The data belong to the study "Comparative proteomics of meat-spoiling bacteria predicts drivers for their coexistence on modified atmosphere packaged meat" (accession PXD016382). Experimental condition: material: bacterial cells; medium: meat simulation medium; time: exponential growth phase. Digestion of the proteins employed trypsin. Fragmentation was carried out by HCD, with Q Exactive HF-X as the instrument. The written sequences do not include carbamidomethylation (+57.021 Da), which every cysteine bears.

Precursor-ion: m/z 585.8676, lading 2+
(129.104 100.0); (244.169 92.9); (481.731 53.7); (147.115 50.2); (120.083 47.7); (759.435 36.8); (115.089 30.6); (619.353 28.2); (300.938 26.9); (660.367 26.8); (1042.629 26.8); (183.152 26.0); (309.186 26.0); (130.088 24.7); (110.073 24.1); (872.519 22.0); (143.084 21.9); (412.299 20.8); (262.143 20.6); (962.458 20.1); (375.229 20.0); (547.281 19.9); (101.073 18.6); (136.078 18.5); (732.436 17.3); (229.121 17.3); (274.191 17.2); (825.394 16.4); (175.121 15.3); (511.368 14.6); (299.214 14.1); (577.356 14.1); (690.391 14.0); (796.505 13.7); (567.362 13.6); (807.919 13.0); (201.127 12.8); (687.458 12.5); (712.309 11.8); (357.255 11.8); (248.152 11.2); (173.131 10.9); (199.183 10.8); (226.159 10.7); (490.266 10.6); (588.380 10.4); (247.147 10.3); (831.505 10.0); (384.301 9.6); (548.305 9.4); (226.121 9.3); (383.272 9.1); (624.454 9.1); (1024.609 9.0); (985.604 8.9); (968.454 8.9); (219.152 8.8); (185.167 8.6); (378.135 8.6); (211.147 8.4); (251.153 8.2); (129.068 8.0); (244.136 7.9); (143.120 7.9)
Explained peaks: 147.115 = y1 | 262.143 = y2 | 375.229 = y3 | 547.281 = y5 | 660.367 = y6 | 759.435 = y7 | 872.519 = y8 | 985.604 = y9 | 1042.629 = y10 | 299.214 = b3 | 412.299 = b4 | 511.368 = b5 | 624.454 = b6 | 796.505 = b8 | 129.104 = y1-H2O | 130.088 = y1-NH3 | 384.301 = a4 | 577.356 = precursor-NH3++ | 383.272 = internal GLIV
Top candidate: KGLIVIGDLDK [99%]
PTMs: none | Chemical formula: C53H95N13O16 | Matched intensity: 37% | Bond coverage: 9 of 10 | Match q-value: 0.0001 | Observed mass: 1169.721 Da | Stretches of unproven order: G7-D8